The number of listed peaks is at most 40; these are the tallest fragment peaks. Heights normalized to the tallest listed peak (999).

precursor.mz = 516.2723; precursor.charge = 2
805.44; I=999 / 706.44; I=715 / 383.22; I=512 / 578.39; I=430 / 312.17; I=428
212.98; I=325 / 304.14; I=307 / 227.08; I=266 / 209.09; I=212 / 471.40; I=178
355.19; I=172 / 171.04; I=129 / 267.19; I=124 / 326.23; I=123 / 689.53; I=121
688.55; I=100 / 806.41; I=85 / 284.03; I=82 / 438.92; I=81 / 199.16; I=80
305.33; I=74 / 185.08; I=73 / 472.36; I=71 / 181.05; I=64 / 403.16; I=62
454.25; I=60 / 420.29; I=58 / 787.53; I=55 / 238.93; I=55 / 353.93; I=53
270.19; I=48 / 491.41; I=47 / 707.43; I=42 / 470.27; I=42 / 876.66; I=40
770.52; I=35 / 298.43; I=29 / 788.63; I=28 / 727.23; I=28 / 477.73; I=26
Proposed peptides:
1. (ac)-LAVQSADSAK (75%)
2. none of these (25%)
Fragment ions:
a2	199.16
b2-H2O	209.09
b2	227.08
b3	326.23
y7 2+	353.93
y4	420.29
y9 2+	438.92
b4	454.25
y5	491.41
y6	578.39
y7	706.44
y7 isotope	707.43
y8-H2O	787.53
y8-H2O isotope	788.63
y8	805.44
y8 isotope	806.41

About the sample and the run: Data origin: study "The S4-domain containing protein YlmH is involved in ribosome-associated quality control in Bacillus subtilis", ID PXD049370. Species sampled: Bacillus subtilis subsp. subtilis str. 168. Experimental condition: strain: 168; material: cells; medium: LB; extract: anti-FLAG affinity pull-down, in-gel tryptic digest. Proteins were digested with trypsin. Run on Q Exactive Plus. Fragment masses are of low resolution, good to about 0.5 m/z.